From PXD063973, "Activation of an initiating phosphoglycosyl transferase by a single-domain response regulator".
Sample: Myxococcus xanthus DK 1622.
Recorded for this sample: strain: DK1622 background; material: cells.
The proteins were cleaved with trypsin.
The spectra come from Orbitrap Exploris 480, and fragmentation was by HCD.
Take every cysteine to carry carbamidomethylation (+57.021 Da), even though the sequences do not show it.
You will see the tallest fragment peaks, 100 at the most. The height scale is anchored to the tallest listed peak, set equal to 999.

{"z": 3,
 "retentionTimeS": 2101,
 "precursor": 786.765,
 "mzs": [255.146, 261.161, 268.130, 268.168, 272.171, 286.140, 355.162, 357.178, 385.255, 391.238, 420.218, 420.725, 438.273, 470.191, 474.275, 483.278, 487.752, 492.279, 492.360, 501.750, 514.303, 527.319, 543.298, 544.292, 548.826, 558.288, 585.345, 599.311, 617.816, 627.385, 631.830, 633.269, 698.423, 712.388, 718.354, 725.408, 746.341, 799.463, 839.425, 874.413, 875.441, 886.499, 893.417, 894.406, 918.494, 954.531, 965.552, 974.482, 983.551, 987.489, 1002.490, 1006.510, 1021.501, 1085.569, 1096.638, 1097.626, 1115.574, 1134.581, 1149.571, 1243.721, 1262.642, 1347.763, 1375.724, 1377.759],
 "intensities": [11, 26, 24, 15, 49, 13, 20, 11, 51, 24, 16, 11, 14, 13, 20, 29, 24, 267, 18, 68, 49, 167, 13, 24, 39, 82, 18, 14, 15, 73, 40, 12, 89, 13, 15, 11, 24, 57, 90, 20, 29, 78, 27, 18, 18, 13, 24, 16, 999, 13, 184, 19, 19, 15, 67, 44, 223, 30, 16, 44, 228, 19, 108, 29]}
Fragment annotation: 272.171 is y2+, 385.255 is y3+, 514.303 is y4+, 627.385 is y5+, 698.423 is y6+, 799.463 is y7+, 886.499 is y8+, 983.551 is y9+, 492.279 is y9++, 1096.638 is y10+, 548.826 is y10++, 1243.721 is y11+, 839.425 is b8+, 420.218 is b8++, 1002.490 is b9+, 501.750 is b9++, 1115.574 is b10+, 558.288 is b10++, 1262.642 is b11+, 631.830 is b11++, 1375.724 is b12+, 255.146 is y2-NH3+, 391.238 is y7-H2O++, 965.552 is y9-H2O+, 483.278 is y9-H2O++, 261.161 is internal-LF, 268.130 is internal-PST-H2O, 286.140 is internal-PST, 355.162 is internal-PQE, 357.178 is internal-PSTA, 470.191 is internal-PQED
Sequences that fit:
* AGLKPQEDYLFIPSTALELPR - 99%
Mods: none
Chemical formula: C109H172N26O32
Matched intensity: 80%
Bonds covered: 12 of 20
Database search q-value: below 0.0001
Source protein: Uncharacterized protein (MXAN_7129, Q1CWI1)
Protein's organism: Myxococcus xanthus
Order taken from the database: A1-D8, P20-R21